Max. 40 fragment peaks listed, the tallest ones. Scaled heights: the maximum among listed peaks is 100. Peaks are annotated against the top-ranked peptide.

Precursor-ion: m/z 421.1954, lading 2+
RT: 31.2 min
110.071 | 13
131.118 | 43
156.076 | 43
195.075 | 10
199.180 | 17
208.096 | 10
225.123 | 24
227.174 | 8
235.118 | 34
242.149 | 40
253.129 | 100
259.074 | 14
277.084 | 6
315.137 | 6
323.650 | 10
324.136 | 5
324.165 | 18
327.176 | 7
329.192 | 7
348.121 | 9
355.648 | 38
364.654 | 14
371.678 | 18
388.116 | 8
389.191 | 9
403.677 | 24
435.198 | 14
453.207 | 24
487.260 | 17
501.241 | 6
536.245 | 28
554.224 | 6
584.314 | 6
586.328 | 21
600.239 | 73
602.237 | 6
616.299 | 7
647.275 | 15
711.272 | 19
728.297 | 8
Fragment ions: 253.129 (y2), 600.239 (y5), 156.076 (y1), 242.149 (b2), 355.648 (y6-H2O^2), 235.118 (y2-H2O), 536.245 (y5-CH4SO), 225.123 (b2-NH3), 453.207 (y4), 711.272 (y6-NH3), 324.165 (y3), 435.198 (y4-H2O), 364.654 (y6^2), 259.074 (int. M[Oxidation]E-H2O), 110.071 (H immonium), 348.121 (int. M[Oxidation]EA), 728.297 (y6), 277.084 (int. M[Oxidation]E)
Suggested sequence: LQM[Oxidation]EAPH
Confidence: near certain, 99%
Modifications: oxidation on M3
Elemental formula: C35H56N10O12S
Theoretical neutral mass: 840.3800 Da
Precursor mass error: -4.4 ppm
Matched intensity: 66%
From protein: Eukaryotic initiation factor 4A-I (EIF4A1, P60842)
Protein's organism: Homo sapiens
Residues the ladder does not order: none

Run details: The sample comes from Homo sapiens. The data were collected using HCD fragmentation.